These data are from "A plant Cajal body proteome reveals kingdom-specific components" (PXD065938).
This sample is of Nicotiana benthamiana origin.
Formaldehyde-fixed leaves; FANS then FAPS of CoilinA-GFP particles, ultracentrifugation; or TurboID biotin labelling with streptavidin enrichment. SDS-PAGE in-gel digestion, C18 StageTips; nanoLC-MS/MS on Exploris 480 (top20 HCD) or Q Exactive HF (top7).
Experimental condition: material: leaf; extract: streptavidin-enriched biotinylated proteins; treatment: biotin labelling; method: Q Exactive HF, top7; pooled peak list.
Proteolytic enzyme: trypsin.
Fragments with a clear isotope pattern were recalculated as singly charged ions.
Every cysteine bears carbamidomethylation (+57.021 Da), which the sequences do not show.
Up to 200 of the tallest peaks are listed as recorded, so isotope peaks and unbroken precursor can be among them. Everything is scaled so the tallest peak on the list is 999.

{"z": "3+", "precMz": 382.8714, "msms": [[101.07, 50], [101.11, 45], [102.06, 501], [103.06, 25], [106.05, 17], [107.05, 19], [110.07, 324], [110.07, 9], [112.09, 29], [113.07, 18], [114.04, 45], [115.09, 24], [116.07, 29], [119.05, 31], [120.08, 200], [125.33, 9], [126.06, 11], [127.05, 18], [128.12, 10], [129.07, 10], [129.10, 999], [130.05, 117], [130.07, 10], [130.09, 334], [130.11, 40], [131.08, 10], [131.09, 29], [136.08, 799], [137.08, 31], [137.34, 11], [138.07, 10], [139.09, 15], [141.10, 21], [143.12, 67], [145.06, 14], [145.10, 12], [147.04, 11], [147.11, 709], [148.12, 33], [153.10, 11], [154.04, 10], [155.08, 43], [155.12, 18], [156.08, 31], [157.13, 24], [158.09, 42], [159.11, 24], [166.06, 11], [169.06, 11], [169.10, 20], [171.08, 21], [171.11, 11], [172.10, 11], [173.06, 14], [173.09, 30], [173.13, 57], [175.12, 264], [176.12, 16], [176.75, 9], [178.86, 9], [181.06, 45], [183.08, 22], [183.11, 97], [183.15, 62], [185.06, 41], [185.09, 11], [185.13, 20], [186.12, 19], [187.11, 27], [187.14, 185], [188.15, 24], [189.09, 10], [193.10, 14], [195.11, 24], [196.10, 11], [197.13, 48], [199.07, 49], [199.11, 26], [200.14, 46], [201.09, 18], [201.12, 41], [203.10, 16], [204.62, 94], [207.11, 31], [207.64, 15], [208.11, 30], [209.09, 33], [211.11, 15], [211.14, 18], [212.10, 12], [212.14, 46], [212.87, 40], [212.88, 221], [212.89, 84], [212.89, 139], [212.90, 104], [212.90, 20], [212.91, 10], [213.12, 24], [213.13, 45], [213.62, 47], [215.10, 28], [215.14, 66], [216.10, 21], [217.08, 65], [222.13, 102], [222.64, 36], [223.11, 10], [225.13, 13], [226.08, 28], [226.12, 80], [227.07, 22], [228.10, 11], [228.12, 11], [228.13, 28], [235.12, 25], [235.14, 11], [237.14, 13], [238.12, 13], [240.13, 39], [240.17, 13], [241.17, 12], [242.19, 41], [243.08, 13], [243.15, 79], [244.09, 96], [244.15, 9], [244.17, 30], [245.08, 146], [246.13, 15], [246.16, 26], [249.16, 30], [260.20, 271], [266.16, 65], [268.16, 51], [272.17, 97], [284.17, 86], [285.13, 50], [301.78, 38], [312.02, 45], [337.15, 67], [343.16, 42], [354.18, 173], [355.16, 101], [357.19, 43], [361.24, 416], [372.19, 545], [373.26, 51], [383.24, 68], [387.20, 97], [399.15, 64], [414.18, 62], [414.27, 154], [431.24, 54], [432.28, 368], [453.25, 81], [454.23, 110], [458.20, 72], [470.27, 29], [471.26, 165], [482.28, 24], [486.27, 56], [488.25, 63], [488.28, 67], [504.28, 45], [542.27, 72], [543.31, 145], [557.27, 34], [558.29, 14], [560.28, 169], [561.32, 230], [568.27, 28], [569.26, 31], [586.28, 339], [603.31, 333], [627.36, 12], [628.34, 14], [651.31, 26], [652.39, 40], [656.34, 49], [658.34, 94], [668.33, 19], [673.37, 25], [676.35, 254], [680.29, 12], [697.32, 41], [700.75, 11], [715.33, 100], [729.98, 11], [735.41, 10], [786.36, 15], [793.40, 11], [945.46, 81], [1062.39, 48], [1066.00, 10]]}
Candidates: {"KNEVDEATLK": 0.99}
Monoisotopic mass: 1145.5928 Da
Precursor mass error: -0.4 ppm
Matched intensity: 47%
Cleavages seen: 8 of 9
Measured neutral mass: 1145.592 Da
Order taken from the database: K1-N2
Ions assigned: a1 at 101.11 | imm E at 102.06 | imm E isotope at 103.06 | b2-H2O^2+ at 113.07 | y1-H2O at 129.10 | y1-NH3 at 130.09 | y1-NH3 isotope at 131.09 | y1 at 147.11 | y1 isotope at 148.12 | y4-H2O^2+ at 207.64 | b2-H2O at 225.13 | b2-NH3 at 226.12 | y2-H2O at 242.19 | b2 at 243.15 | b2 isotope at 244.15 | y2 at 260.20 | b5-NH3^2+ at 285.13 | internal-NEV at 343.16 | b3-H2O at 354.18 | b3-NH3 at 355.16 | y3 at 361.24 | b3 at 372.19 | y4-H2O at 414.27 | y4 at 432.28 | b4-H2O at 453.25 | b4-NH3 at 454.23 | b4 at 471.26 | y5-H2O at 543.31 | a5 at 558.29 | y5 at 561.32 | b5-H2O at 568.27 | b5-NH3 at 569.26 | b5 at 586.28 | y6-H2O at 658.34 | y6 at 676.35 | b6-H2O at 697.32 | b6 at 715.33 | b7 at 786.36